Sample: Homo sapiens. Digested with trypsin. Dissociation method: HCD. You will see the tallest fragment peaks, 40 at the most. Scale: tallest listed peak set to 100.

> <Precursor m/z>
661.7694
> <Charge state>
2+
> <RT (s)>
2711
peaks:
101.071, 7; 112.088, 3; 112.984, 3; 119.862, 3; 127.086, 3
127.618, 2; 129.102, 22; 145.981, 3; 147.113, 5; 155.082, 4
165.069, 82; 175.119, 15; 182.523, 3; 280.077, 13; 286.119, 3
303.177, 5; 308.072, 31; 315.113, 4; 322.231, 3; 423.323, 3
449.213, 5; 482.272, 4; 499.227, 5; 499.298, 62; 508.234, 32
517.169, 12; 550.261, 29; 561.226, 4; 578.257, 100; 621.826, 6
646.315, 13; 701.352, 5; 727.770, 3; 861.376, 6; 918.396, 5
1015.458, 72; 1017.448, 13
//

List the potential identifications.
M[Oxidation]C[Carbamidomethyl]PGC[Carbamidomethyl]SDPVQR
Match confidence: high, 99%
Not ruled out: none

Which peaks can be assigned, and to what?
Q immonium at 101.071, R-NH3 immonium at 112.088, int(PG-CO) at 127.086, int(PG) at 155.082, y(1) at 175.119, a(2) at 280.077, y(2) at 303.177, b(2) at 308.072, int(C[Carbamidomethyl]PG) at 315.113, y(4)-NH3 at 482.272, y(9)-H2O++ at 499.227, y(4) at 499.298, y(9)++ at 508.234, int(PGC[Carbamidomethyl]SD) at 517.169, y(6) at 701.352, y(7) at 861.376, y(8) at 918.396, y(9) at 1015.458

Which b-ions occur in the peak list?
b2.